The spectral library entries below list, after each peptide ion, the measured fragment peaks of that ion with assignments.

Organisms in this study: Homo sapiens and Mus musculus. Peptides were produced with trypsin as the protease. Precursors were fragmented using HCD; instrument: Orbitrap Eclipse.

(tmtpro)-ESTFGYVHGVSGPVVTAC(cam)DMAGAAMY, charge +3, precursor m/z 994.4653
(181.48 999)
(861.44 462) "b14^2+"
(641.82 423) "b9^2+"
(1088.56 397) "b7"
(763.38 366) "b12^2+"
(181.47 357)
(989.49 356) "b6"
(847.45 334)
(691.36 327) "b10^2+"
(826.43 295) "b5"
(910.98 240) "b15^2+"
(754.88 208) "b12-H2O^2+ isotope"
(613.31 208) "b8^2+"
(734.87 180) "b11^2+"
(961.50 171) "b16^2+"
(276.06 159) "internal C(cam)D"
(754.38 150) "b12-H2O^2+"
(200.10 136) "internal AGA"
(952.50 128) "b16-H2O^2+"
(1225.62 115) "b8"
(136.08 108) "Y immonium"
(812.41 103) "b13^2+ isotope"
(677.36 94)
(347.10 91) "internal AC(cam)D"
(622.34 90) "b3"
(448.15 86) "internal TAC(cam)D"
(725.87 86) "b11-H2O^2+"
(173.09 80) "internal TA"
(175.09 74) "internal MA-CO"
(467.27 73)
(434.26 71) "b1"
(195.09 69) "internal HG"
(256.09 67)
(634.33 64)
(852.44 62) "b14-H2O^2+"
(407.10 62) "internal C(cam)DM"
(138.05 61)
(988.01 59) "b17-H2O^2+"
(451.32 58)
(183.11 56)
(1060.57 56) "a7"
(357.14 55)
(521.29 55) "b2"
(896.98 55)
(313.12 54) "y2"
(155.08 54) "internal GP"
(260.11 54) "internal MAG"
(182.08 53) "y1"
(811.91 53) "b13^2+"
(769.40 52) "b4"
(254.15 51) "internal GPV"
(1942.54 51)
(1525.76 50) "b12"
(497.27 47)
(749.38 47)
(395.23 46)
(875.76 45)
(203.08 45) "internal MA"
(232.07 44) "internal AC(cam)"
(294.16 44) "internal VHG"
(606.34 43)
(1971.64 43)
(1589.69 43)
(488.19 42)
Reliability: near certain, 99%

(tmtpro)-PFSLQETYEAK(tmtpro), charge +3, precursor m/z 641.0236
(636.37 999) "b3"
(451.32 666) "y1"
(522.36 662) "y2"
(618.36 600) "b3-H2O"
(749.45 545) "b4"
(136.08 500) "Y immonium"
(651.40 393) "y3"
(549.34 372) "b2"
(877.51 295) "b5"
(305.21 283) "cleaved tag"
(181.47 228)
(731.44 191) "b4-H2O"
(814.46 165) "y4"
(237.12 154) "internal TY-CO"
(721.46 152) "a4"
(1089.59 151) "b7-H2O"
(309.68 145)
(619.37 143)
(230.17 123)
(1006.55 122) "b6"
(718.44 117)
(265.12 113) "internal TY"
(676.43 110)
(521.34 107) "a2"
(213.09 106)
(258.11 101) "internal QE"
(241.08 99)
(608.37 98) "a3"
(579.38 97)
(766.48 96)
(341.15 90)
(633.39 86) "y3-H2O"
(366.22 83)
(233.18 80)
(293.11 75) "internal YE"
(173.13 72) "internal SL-CO"
(388.29 70)
(120.08 69) "F immonium"
(242.15 69) "internal LQ"
(506.29 68)
(404.28 67)
(352.23 66)
(201.12 65) "internal SL"
(323.14 62)
(181.48 59)
(195.08 59)
(240.10 57) "internal QE-H2O"
(915.51 56) "y5"
(187.64 56)
(1034.59 56)
(155.08 55)
(175.12 51)
(635.36 49)
(159.09 46)
(849.51 45) "a5"
(324.12 44)
(183.15 43)
(1107.60 42) "b7"
(318.69 40)
(230.11 38) "internal QE-CO"
(1366.73 36)
(185.09 35)
(167.08 35)
(339.22 34)
Reliability: near certain, 99%

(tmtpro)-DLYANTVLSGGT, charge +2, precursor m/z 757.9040
(696.39 999) "b3"
(767.43 895) "b4"
(533.33 578) "b2"
(881.47 479) "b5"
(964.51 438) "b6-H2O"
(420.24 340) "b1"
(482.76 333)
(216.10 325) "y3-H2O"
(159.08 265) "y2-H2O"
(982.52 243) "b6"
(198.09 198)
(136.08 188) "Y immonium"
(303.13 154) "y4-H2O"
(668.39 139) "a3"
(491.76 135)
(269.12 113) "internal ANT-H2O"
(938.49 86)
(181.48 82)
(954.52 72) "a6"
(739.43 64) "a4"
(186.09 64) "internal AN"
(1081.58 63) "b7"
(853.47 63) "a5"
(202.08 61) "internal SGG"
(1063.57 61) "b7-H2O"
(384.22 58)
(468.76 57)
(201.12 57) "internal TV"
(173.13 54) "internal TV-CO"
(348.70 51)
(177.09 50) "y2"
(505.33 49) "a2"
(285.12 48)
(518.29 44)
(145.06 44) "internal SG"
(252.10 38)
(680.39 36)
(469.75 35)
(155.12 34)
(518.79 33)
(170.09 32)
(240.13 30)
(305.21 30) "cleaved tag"
(416.21 30) "y5-H2O"
(451.32 29)
(784.45 28)
(695.39 28)
(230.17 28)
(678.38 26) "b3-H2O"
(297.16 26) "internal NTV-H2O"
(287.14 26) "internal ANT"
(188.10 25)
(321.14 24) "y4"
(153.07 23)
(171.08 23)
(270.14 23)
(120.07 22) "y1"
(315.17 22) "internal NTV"
(1053.59 21) "a7"
(269.16 20)
(549.28 20)
(267.11 19)
(766.43 19)
(233.18 19)
Reliability: near certain, 99%

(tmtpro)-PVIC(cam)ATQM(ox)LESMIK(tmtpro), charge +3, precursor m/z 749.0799
(614.42 999) "b3"
(451.32 992) "y1"
(501.34 788) "b2"
(564.40 599) "y2"
(181.48 418)
(774.45 373) "b4"
(782.48 334) "y4"
(845.49 251) "b5"
(611.82 219)
(342.22 217)
(473.34 216) "a2"
(315.11 215) "internal C(cam)AT-H2O"
(305.21 211) "cleaved tag"
(683.44 179)
(946.54 179) "b6"
(695.44 156) "y3"
(377.74 152)
(611.32 147)
(473.28 139)
(387.73 138)
(233.13 129) "internal M(ox)L-CO"
(911.52 128) "y5"
(928.52 128) "b6-H2O"
(230.17 125)
(602.81 121)
(230.11 117) "internal TQ"
(579.82 117)
(261.13 113) "internal M(ox)L"
(579.32 111)
(464.77 110)
(473.77 104)
(1074.60 100) "b7"
(586.42 99) "a3"
(423.25 93)
(602.31 90)
(529.30 86)
(120.08 84)
(195.08 80)
(259.07 80)
(764.39 80)
(233.18 78)
(528.80 72)
(212.10 69) "internal TQ-H2O"
(388.29 67)
(862.50 66)
(307.71 65)
(276.10 63) "internal QM(ox)"
(746.46 62) "a4"
(243.13 60) "internal LE"
(963.56 57)
(197.13 57)
(333.12 56) "internal C(cam)AT"
(1057.58 51) "b7-H2O isotope"
(316.23 49)
(199.07 47)
(893.51 46) "y5-H2O"
(169.13 46)
(232.07 45) "internal C(cam)A"
(878.48 44)
(215.14 44) "internal LE-CO"
(404.28 43)
(1056.58 42) "b7-H2O"
(817.49 42) "a5"
(630.45 42)
Reliability: near certain, 99%